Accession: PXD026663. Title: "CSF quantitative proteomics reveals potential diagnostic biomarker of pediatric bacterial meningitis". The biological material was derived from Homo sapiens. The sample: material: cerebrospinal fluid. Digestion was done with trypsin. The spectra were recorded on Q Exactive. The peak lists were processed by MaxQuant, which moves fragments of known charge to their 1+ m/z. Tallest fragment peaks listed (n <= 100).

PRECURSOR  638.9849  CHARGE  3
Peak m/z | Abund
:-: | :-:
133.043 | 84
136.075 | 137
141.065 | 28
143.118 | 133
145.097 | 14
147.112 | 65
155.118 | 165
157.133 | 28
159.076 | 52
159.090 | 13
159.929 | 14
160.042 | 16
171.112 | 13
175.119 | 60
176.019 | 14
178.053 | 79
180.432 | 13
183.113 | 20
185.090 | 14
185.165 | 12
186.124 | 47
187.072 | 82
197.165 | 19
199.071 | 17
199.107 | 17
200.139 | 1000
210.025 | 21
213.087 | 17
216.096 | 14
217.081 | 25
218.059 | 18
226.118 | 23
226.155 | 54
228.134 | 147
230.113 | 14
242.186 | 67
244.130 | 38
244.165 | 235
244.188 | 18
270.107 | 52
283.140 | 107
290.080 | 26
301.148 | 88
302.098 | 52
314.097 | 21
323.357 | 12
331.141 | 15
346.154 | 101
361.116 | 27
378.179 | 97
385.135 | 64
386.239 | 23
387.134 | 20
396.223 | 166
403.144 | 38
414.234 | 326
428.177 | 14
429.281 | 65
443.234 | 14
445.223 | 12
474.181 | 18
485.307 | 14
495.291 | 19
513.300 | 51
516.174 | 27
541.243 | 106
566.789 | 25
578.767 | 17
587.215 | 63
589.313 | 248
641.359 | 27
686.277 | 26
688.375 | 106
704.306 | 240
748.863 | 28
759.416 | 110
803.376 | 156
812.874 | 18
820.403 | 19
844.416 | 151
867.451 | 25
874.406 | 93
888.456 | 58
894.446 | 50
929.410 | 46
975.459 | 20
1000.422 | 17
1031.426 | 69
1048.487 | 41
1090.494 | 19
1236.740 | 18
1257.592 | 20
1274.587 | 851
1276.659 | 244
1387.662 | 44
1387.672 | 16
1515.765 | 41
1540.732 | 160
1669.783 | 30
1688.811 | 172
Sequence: [+57.0215]-AVGDKLPEC[+57.0215]EAVC[+57.0215]GKPK, likely
Peak identities:
- a2+, 200.139
- y11+, 1274.587
- int GDKL, 414.234
- y5+, 589.313
- y2+, 244.165
- y15++, 844.416
- b2+, 228.134
- int AV-CO, 143.118
- y7+, 759.416
- y6+, 688.375
- int C[+57.0215]GK, 346.154
- int GDK, 301.148
- imm C(cam), 133.043
- int KL, 242.186
- y1+, 147.112
- y4+, 429.281
- int PEC[+57.0215]EA, 587.215
- y8+, 888.456
- y2-H2O+, 226.155
- int GK, 186.124
- y13+, 1515.765
- y9+, 1048.487
- int DK, 244.130
- y15-H2O+, 1669.783
- int PEC[+57.0215]E, 516.174
- b6+, 641.359
- int C[+57.0215]EA, 361.116
- int EC[+57.0215], 290.080
- int PEC[+57.0215]EAV, 686.277
- b8+, 867.451
- int PEC[+57.0215], 387.134
- int C[+57.0215]G, 218.059
- b10++, 578.767
- y12+, 1387.672
- int AVC[+57.0215], 331.141
- int AV, 171.112
- int VC[+57.0215]GK, 445.223